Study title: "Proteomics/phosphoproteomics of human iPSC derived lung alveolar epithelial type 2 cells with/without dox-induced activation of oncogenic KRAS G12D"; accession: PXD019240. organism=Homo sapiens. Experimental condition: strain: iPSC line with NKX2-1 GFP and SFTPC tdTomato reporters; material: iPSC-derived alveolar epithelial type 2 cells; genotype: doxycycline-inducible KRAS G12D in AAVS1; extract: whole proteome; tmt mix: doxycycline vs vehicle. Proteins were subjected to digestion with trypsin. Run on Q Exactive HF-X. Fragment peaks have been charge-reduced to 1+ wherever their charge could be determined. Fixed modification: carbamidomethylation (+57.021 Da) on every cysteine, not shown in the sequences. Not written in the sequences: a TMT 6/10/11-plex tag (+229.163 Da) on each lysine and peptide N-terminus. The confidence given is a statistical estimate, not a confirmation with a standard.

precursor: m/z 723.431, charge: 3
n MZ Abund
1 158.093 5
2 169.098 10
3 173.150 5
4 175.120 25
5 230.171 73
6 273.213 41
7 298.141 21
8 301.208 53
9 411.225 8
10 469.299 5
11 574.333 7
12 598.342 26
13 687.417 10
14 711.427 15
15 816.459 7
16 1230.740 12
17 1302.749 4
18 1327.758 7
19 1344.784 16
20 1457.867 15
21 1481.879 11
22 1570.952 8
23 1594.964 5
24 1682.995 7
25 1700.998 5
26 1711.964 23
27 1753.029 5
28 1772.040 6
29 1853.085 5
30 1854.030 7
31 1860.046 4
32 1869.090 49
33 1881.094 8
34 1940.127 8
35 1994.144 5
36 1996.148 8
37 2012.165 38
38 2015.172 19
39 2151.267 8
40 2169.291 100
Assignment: APAEILNGKEISAQIR, probability 99%
Mods: only the fixed ones; Formula: C90[13C]8H168N24[15N]2O28; Calculated monoisotopic mass: 2167.2730 Da; Share of listed intensity explained: 57%; Cleavages seen: 12 of 15; Measured neutral mass: 2167.271 Da; Residues the ladder does not order: P2-A3, G8-K9, S12-A13
Ions assigned: 175.12 = y1 | 574.33 = y5 | 687.42 = y6 | 816.46 = y7 | 1230.74 = y9 | 1344.78 = y10 | 1457.87 = y11 | 1570.95 = y12 | 301.21 = b1 | 469.30 = b3 | 598.34 = b4 | 711.43 = b5 | 1481.88 = b10 | 1594.96 = b11 | 1753.03 = b13 | 1881.09 = b14 | 158.09 = y1-NH3 | 1327.76 = y10-NH3 | 273.21 = a1 | 1853.09 = a14 | 169.10 = int(PA) | 298.14 = int(PAE) | 411.23 = int(PAEI) | 230.17 = tag ion